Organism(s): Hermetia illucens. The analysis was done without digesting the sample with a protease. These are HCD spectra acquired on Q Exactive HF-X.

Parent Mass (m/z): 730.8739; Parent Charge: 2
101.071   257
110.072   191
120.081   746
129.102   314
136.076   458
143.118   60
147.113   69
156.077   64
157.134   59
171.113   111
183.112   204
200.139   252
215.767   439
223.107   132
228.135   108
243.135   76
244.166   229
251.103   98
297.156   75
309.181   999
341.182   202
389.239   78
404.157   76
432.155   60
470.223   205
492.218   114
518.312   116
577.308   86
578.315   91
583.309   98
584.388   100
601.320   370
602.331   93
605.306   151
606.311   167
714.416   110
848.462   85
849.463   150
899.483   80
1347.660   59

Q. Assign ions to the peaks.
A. y3 +KEL = 389.239, y5 +PD = 601.320, y8 +GQL = 899.483, y13 = 1347.660, b2 +IG = 171.113, b3 +G = 228.135, y2-H2O = 243.135, y5-H2O = 583.309, a2 = 143.118, a3 = 200.139, int PDK = 341.182, int PDKE = 470.223, immonium Q = 101.071, immonium Y = 136.076

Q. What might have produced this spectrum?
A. IGGNGYGQLPDKEL (99%)

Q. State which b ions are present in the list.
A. b2 and b3.

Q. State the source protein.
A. Uncharacterized protein (HERILL_LOCUS15938, A0A7R8Z2J4), residues 492 to 505.

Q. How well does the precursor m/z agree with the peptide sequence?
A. We calculate m/z 730.8726, so the error is +1.7 ppm.